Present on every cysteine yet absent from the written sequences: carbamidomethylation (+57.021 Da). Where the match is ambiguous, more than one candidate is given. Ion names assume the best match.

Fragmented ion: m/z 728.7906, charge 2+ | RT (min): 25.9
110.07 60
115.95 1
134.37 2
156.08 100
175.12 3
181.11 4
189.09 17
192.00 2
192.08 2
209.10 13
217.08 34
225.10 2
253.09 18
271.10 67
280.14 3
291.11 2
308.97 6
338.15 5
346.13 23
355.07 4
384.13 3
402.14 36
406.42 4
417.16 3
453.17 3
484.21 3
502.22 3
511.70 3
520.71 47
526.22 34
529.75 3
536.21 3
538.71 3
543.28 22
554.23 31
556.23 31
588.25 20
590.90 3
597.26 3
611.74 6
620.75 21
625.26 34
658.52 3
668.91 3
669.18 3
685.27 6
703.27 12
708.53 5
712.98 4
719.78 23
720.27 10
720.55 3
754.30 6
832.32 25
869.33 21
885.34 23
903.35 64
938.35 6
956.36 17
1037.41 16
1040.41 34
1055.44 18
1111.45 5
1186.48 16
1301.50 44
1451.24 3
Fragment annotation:
mz,ion
156.08,y(1) +H
271.10,y(2) +D
402.14,y(3) +M
588.25,y(5) +SV
703.27,y(6) +D
832.32,y(7) +E
903.35,y(8) +A
1040.41,y(9) +H
520.71,y(9)(2+)
1111.45,y(10) +A
556.23,y(10)(2+)
620.75,y(11)(2+) +E
685.27,y(12)(2+) +E
217.08,b(2) +SE
346.13,b(3) +E
417.16,b(4) +A
554.23,b(5) +H
625.26,b(6) +A
754.30,b(7) +E
869.33,b(8) +D
956.36,b(9) +S
1186.48,b(11) +VM
1301.50,b(12) +D
253.09,y(2)-H2O
384.13,y(3)-H2O
885.34,y(8)-H2O
511.70,y(9)-H2O(2+)
611.74,y(11)-H2O(2+)
536.21,b(5)-H2O
938.35,b(9)-H2O
1037.41,b(10)-H2O
189.09,a(2)
526.22,a(5)
719.78,precursor-H2O(2+)
720.27,precursor-NH3(2+)
181.11,AH-CO internal
209.10,AH internal
280.14,AHA internal
338.15,EAH internal
453.17,HAED internal
110.07,immonium H
Possible peptides:
1. SEEAHAEDSVMDH: confident, 99%
Mods: none
Molecular formula: C57H85N17O26S
Calculated monoisotopic mass: 1455.5572 Da
Mass error: +6.5 ppm
Intensity explained: 90%
Protein match: SERPINE1 mRNA-binding protein 1 (SERBP1, Q8NC51)
Residues: 330-342
Observed mass: 1455.567 Da
Order not shown by the fragments: none

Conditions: Sample origin: Homo sapiens. Tandem mass spectra were obtained by HCD.